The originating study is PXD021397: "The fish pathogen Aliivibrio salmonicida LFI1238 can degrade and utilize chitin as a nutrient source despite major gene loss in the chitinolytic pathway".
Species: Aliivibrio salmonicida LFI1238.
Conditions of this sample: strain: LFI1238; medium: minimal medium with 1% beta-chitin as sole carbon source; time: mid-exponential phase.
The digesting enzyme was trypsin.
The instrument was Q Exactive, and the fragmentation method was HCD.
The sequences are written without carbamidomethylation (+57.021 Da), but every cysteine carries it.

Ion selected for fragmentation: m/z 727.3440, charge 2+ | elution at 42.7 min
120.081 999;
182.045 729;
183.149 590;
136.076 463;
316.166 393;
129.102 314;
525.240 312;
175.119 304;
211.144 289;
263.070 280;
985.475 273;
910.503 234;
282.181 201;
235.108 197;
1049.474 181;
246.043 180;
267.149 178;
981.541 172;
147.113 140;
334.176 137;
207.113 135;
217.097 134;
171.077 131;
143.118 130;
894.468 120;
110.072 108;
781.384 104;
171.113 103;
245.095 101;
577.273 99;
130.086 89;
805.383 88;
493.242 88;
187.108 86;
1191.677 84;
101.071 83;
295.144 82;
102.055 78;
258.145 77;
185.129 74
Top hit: FSVAPM[Oxidation]LDWTDR [99%]
PTMs: oxidation on M6
Chemical formula: C65H96N16O20S
Theoretical neutral mass: 1452.6708 Da
Mass error: +1.9 ppm
Share of listed intensity explained: 40%
Bonds covered: 6 of 11
Protein match: tRNA-dihydrouridine(20/20a) synthase (dusA, B6ELM1)
Residues: 19-30
Observed mass: 1452.673 Da
Order not shown by the fragments: F1-S2, P5-M6, L7-D8, W9-D11
Peak assignments: immonium F 120.081 | b(3)-H2O 316.166 | y(8)++ 525.240 | y(1) 175.119 | y(8)-CH4SO 985.475 | b(2) 235.108 | y(8) 1049.474 | b(3) 334.176 | a(2) 207.113 | b(2)-H2O 217.097 | y(4) 577.273 | y(6) 805.383 | y(8)-CH4SO++ 493.242 | SVA internal 258.145